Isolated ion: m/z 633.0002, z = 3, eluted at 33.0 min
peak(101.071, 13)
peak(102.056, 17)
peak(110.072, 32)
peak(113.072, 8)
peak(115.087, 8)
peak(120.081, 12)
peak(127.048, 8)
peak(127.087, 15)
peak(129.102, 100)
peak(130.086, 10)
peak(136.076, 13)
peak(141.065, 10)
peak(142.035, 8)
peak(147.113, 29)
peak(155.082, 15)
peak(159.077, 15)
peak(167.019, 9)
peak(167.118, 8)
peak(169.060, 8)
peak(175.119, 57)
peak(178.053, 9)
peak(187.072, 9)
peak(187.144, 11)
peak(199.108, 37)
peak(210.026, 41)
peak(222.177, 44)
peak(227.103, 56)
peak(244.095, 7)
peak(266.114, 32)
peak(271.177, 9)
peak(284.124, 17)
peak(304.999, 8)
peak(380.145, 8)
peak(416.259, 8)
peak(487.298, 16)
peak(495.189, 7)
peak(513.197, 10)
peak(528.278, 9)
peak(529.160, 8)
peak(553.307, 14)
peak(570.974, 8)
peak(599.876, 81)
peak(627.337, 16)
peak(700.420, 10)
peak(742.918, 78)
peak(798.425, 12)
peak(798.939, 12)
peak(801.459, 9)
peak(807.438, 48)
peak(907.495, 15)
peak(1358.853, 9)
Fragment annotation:
175.119 y1 +R
416.259 y3 +QI
487.298 y4 +A
801.459 y7 +TNV
599.876 y10(2+) +IRK
742.918 y13(2+) +GND
807.438 y14(2+) +E
187.072 b2 +EG
284.124 b3 +P
271.177 y2-NH3
798.425 y14-H2O(2+)
169.060 b2-H2O
266.114 b3-H2O
102.056 a1
159.077 a2
127.087 int. GP-CO
155.082 int. GP
199.108 int. PE-CO
227.103 int. PE
513.197 int. PEGND
101.071 imm(Q)
Candidate peptides:
1) EGPEGNDIRKTNVAQIR, probability 99%
PTMs: none | Chemical formula: C78H133N27O28 | Theoretical neutral mass: 1895.9813 Da | Precursor error: -1.4 ppm | Cleavages seen: 8 of 16 | Source protein: AMP deaminase 3 (AMPD3, Q01432) | Protein's organism: Homo sapiens | Precursor neutral mass: 1895.979 Da

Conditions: Sample origin: Homo sapiens. Conditions of this sample: material: colon tissue; method: LC-MS/MS, Q Exactive HF. Digestion enzyme: trypsin. Fragmentation was done with HCD.